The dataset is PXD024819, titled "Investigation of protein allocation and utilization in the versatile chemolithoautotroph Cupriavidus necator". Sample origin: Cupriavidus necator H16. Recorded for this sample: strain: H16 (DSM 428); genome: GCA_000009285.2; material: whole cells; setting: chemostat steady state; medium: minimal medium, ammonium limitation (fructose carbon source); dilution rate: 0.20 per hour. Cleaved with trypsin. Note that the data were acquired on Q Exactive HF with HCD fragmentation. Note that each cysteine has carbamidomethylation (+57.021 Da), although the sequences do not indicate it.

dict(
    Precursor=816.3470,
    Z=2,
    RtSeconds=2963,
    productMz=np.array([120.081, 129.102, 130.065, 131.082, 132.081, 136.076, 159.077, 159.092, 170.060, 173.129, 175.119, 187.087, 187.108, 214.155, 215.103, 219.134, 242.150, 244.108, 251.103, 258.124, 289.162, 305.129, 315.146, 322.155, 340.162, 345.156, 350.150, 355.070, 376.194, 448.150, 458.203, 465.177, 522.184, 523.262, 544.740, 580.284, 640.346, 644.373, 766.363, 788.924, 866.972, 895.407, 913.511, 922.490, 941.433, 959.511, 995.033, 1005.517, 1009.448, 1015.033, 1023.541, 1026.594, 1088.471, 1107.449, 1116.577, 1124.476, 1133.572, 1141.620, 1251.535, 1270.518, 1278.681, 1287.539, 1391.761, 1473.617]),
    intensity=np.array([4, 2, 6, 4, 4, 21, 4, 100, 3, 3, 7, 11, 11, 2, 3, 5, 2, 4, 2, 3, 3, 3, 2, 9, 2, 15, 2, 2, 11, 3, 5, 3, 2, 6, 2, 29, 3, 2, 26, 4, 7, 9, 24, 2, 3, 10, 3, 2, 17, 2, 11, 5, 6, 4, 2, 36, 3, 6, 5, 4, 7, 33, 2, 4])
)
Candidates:
1) SAWYDNEWGFSNR (confident, 99%)
Elemental formula: C74H94N20O23
Calculated monoisotopic mass: 1630.6801 Da
Share of listed intensity explained: 66%
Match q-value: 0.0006
Cleavage: one end was not made by the enzyme
Peak annotations: 120.081 = F immonium, 131.082 = a2+, 136.076 = Y immonium, 159.077 = b2+, 159.092 = W immonium, 175.119 = y1+, 244.108 = int. WG, 258.124 = int. AW, 289.162 = y2+, 322.155 = int. WY-CO, 345.156 = b3+, 350.150 = int. WY, 376.194 = y3+, 465.177 = int. WYD, 522.184 = int. YDNE, 523.262 = y4+, 580.284 = y5+, 766.363 = y6+, 895.407 = y7+, 1009.448 = y8+, 1107.449 = y9-NH3+, 1124.476 = y9+, 1270.518 = y10-NH3+, 1287.539 = y10+, 1473.617 = y11+